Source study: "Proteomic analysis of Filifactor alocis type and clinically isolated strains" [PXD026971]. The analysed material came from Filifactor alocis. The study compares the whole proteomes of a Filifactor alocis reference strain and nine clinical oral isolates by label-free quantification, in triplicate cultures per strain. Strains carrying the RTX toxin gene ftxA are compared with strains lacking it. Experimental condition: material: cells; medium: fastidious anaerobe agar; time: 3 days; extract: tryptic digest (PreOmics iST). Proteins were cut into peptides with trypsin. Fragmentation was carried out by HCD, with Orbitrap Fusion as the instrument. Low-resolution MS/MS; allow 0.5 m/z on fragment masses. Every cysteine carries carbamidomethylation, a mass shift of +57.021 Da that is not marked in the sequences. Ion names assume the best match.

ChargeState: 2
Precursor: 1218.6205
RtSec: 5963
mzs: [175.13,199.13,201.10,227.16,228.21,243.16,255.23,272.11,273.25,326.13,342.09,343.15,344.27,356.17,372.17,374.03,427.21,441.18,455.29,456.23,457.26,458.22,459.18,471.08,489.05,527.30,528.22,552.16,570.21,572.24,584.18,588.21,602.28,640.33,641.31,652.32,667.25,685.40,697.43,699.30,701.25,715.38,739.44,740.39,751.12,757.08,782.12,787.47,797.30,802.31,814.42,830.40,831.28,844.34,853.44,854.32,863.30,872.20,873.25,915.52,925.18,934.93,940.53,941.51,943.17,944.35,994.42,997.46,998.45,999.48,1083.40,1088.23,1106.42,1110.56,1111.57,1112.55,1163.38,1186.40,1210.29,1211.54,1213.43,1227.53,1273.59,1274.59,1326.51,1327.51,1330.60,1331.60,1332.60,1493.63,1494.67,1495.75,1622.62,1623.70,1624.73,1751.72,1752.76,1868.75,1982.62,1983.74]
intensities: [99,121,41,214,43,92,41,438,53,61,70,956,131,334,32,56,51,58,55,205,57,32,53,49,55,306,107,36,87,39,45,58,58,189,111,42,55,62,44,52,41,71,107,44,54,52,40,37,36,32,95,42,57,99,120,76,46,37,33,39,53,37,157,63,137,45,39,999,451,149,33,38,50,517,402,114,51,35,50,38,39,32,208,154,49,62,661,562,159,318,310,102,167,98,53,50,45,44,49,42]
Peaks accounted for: 175.13 is y1 +R; 272.11 is y2 +P; 343.15 is y3 +A; 456.23 is y4 +L; 527.30 is y5 +A; 640.33 is y6 +L; 739.44 is y7 +V; 853.44 is y8 +N; 940.53 is y9 +S; 997.46 is y10 +G; 1110.56 is y11 +L; 1273.59 is y12 +Y; 1330.60 is y13 +G; 1493.63 is y14 +Y; 1622.62 is y15 +E; 1751.72 is y16 +E; 227.16 is b2 +LL; 356.17 is b3 +E; 455.29 is b4 +V; 570.21 is b5 +D; 685.40 is b6 +D; 814.42 is b7 +E; 943.17 is b8 +E; 1106.42 is b9 +Y; 1163.38 is b10 +G; 1326.51 is b11 +Y; 326.13 is y3-NH3; 552.16 is b5-H2O; 667.25 is b6-H2O; 797.30 is b7-NH3; 199.13 is a2; 427.21 is a4; 457.26 is y4 13C; 528.22 is y5 13C; 740.39 is y7 13C; 854.32 is y8 13C; 941.51 is y9 13C; 944.35 is b8 13C; 998.45 is y10 13C; 1111.57 is y11 13C; 1274.59 is y12 13C; 1331.60 is y13 13C; 1494.67 is y14 13C; 1623.70 is y15 13C; 1752.76 is y16 13C
Possible sequences: {"LLEVDDEEYGYLGSNVLALAPR": "99%"}
Molecular formula: C109H170N26O37 | Monoisotopic mass: 2435.2220 Da | Error: +1.8 ppm | Backbone bonds with an ion: 20 of 21 | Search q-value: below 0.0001 | Source protein: Amidinotransferase (HMPREF0389_01353, D6GTB5) | Taxon: Filifactor alocis